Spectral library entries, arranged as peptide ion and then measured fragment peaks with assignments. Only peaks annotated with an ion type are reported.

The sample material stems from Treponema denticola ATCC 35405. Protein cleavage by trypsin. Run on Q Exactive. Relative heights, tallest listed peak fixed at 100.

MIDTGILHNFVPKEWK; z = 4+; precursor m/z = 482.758
[120.081,68] "F immonium",[129.102,50] "y1-H2O",[130.086,30] "y1-NH3"
[147.113,50] "y1",[159.091,15] "W immonium",[217.137,100] "a2"
[256.093,18] "int(DTG-H2O)",[274.103,8] "int(DTG)",[333.192,37] "y2"
[337.188,7] "int(PKE-H2O)",[355.197,27] "int(PKE)",[365.193,9] "int(LHN)"
[399.178,8] "int(HNF)",[444.224,21] "y3-H2O",[462.234,14] "y3"
[498.248,11] "b9^2",[541.276,12] "int(PKEW)",[590.329,7] "y4"
[592.814,7] "y9^2",[593.320,7] "y9^2+i",[669.364,7] "y5-H2O"
[1047.565,13] "y8"
Confidence: very strong, 99%

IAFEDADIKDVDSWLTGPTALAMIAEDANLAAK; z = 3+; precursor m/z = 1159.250
[120.081,50] "F immonium",[129.102,28] "y1-H2O",[130.086,11] "y1-NH3"
[147.113,24] "y1",[157.133,22] "a2",[159.092,100] "W immonium"
[171.113,14] "int(PT-CO)",[181.097,36] "int(PT-H2O)",[185.128,44] "b2"
[199.107,13] "int(PT)",[218.150,33] "y2",[219.113,11] "int(AF)"
[228.134,13] "int(NL)",[238.118,36] "int(TGP-H2O)",[252.134,21] "int(PTA-H2O)"
[256.129,17] "int(TGP)",[270.144,25] "int(PTA)",[274.118,10] "int(SW)"
[277.118,21] "int(FE)",[289.187,42] "y3",[299.171,19] "int(ANL)"
[316.113,10] "int(EDA)",[316.168,13] "int(LAM)",[327.166,13] "int(GPTA)"
[332.196,14] "b3",[387.204,13] "int(SWL)",[392.145,17] "int(FED)"
[402.271,24] "y4",[463.180,13] "int(AFED)",[516.314,27] "y5"
[587.352,38] "y6",[762.330,43] "b7",[831.419,41] "y8"
[875.414,19] "b8",[902.456,78] "y9",[1015.541,47] "y10"
[1118.533,16] "b10",[1146.583,47] "y11",[1330.700,26] "y13"
[1332.629,16] "b12",[1419.663,12] "b13",[1599.840,12] "y16"
[1656.862,11] "y17"
Confidence: very strong, 99%

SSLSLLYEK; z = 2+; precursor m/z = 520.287
[129.102,100] "y1-H2O",[130.086,57] "y1-NH3",[136.076,98] "Y immonium"
[147.076,78] "a2",[147.113,93] "y1",[157.061,14] "b2-H2O"
[175.071,47] "b2",[258.145,64] "y2-H2O",[270.146,41] "b3-H2O"
[276.156,53] "y2",[296.197,34] "int(LSL-H2O)",[314.208,58] "int(LSL)"
[406.199,10] "int(LYE)",[439.218,82] "y3",[552.304,45] "y4"
[665.388,19] "y5",[752.417,48] "y6",[865.502,13] "y7"
Confidence: very strong, 99%